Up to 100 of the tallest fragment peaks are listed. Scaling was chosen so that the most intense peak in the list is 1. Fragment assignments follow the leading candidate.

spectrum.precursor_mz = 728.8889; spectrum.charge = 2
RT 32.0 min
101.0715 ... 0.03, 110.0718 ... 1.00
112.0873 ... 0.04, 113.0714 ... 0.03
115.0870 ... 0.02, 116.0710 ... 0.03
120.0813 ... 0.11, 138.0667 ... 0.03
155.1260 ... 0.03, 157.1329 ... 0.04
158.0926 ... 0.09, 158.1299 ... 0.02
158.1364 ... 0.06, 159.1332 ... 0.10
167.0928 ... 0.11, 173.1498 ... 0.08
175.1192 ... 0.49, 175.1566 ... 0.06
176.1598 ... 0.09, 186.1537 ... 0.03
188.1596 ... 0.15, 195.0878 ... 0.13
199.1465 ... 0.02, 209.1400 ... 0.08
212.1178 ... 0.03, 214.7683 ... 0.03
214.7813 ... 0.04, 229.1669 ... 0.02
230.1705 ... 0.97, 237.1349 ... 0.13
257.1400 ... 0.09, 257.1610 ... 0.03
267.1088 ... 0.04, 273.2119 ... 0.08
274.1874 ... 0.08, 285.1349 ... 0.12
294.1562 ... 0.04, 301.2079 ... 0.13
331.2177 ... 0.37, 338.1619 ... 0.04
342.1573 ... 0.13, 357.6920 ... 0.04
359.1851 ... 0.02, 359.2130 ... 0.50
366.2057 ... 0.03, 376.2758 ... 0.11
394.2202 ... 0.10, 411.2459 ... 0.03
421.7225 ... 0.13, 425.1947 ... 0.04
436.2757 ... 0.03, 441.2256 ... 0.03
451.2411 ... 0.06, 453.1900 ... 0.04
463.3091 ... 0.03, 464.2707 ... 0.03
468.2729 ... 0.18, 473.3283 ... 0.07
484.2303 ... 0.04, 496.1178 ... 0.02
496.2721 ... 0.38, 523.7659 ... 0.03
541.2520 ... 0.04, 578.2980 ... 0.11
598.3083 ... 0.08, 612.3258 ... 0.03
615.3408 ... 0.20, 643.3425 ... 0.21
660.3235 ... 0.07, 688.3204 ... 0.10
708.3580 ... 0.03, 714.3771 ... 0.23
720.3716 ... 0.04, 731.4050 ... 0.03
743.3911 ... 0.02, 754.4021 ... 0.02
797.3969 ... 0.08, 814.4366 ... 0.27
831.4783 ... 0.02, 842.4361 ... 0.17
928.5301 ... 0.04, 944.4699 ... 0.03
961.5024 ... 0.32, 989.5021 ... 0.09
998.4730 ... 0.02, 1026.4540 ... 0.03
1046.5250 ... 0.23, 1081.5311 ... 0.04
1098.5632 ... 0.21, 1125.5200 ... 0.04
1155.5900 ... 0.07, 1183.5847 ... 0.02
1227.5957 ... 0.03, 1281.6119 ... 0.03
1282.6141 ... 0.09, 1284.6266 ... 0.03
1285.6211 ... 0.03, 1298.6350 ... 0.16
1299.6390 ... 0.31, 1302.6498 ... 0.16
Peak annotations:
  101.0715 imm(Q)
  110.0718 imm(H)
  112.0873 imm(R-NH3)
  120.0813 imm(F)
  158.0926 y1-NH3
  167.0928 GH-CO internal
  175.1192 y1
  195.0878 GH internal
  209.1400 HV-CO internal
  230.1705 whole tag
  237.1349 HV internal
  257.1400 HF-CO internal
  257.1610 y2-NH3
  274.1874 y2
  285.1349 HF internal
  294.1562 GHV internal
  331.2177 a1
  342.1573 FGH internal
  359.2130 b1
  394.2202 y3-NH3
  411.2459 y3
  421.7225 b5²⁺
  441.2256 FGHV internal
  451.2411 y4-NH3
  468.2729 y4
  484.2303 HFAQ internal
  496.2721 b2
  523.7659 b7²⁺
  598.3083 y5-NH3
  615.3408 y5
  643.3425 b3
  714.3771 b4
  720.3716 prec-NH3²⁺
  743.3911 y6
  814.4366 y7
  842.4361 b5
  944.4699 y8-NH3
  961.5024 y8
  989.5021 b6
  1046.5250 b7
  1081.5311 y9-NH3
  1098.5632 y9
  1155.5900 a8
  1183.5847 b8
Peptide matches:
#1 (+229.16)-EHFAQFGHVR, 99%
Elemental formula: C64[13C]4H98N19[15N]O16
Calculated monoisotopic mass: 1455.7574 Da
Error: +4.0 ppm
Matched intensity: 71%
Source protein: SRA stem-loop-interacting RNA-binding protein, mitochondrial (Slirp, Q9D8T7)
Species: Mus musculus
Precursor neutral mass: 1455.763 Da

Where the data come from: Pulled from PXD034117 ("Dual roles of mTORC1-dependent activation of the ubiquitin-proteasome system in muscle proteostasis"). Material from Mus musculus was analysed. Proteolysis: trypsin. Instrument used: Q Exactive HF.